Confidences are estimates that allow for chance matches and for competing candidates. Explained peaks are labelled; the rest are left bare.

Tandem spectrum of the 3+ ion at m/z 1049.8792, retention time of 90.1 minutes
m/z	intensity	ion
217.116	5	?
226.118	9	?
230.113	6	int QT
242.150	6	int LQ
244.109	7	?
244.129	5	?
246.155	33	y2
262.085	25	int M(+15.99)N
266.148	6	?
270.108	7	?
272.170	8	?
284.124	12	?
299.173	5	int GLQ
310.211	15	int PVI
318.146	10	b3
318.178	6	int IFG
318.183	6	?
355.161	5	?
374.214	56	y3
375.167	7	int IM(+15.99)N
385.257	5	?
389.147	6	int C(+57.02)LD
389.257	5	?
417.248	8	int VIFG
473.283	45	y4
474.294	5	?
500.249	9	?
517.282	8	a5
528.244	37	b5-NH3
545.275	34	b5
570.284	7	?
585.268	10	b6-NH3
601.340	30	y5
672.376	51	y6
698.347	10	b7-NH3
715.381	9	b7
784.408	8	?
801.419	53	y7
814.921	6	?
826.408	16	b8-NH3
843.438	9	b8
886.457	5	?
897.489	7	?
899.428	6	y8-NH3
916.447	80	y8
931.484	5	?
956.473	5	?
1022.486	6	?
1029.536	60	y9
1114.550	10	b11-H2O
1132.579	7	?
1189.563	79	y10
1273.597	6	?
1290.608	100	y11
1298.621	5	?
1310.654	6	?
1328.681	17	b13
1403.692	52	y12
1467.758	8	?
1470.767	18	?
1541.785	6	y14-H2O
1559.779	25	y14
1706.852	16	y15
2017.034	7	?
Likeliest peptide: GIM(+15.99)NIGLQTSTPVIFGVLTC(+57.02)LDEAQVQAR
How sure: 0.99
Could also be: -
Formula: C136H227N37O44S2; Calculated monoisotopic mass: 3146.6104 Da; Mass error: +1.7 ppm; Backbone bonds with an ion: 18 of 28; Organism: Phaeodactylum tricornutum; Observed mass: 3146.616 Da; Order not fixed by the main ion series: G1-M3, N4-I5, G6-L7, T9-V13, G16-V17, A28-R29

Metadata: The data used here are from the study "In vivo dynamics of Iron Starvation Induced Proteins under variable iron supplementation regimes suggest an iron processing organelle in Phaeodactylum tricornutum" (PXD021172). The origin of the sample is Phaeodactylum tricornutum. Experimental condition: material: cells. The peptides come from proteins digested with trypsin. Recorded on Q Exactive Plus.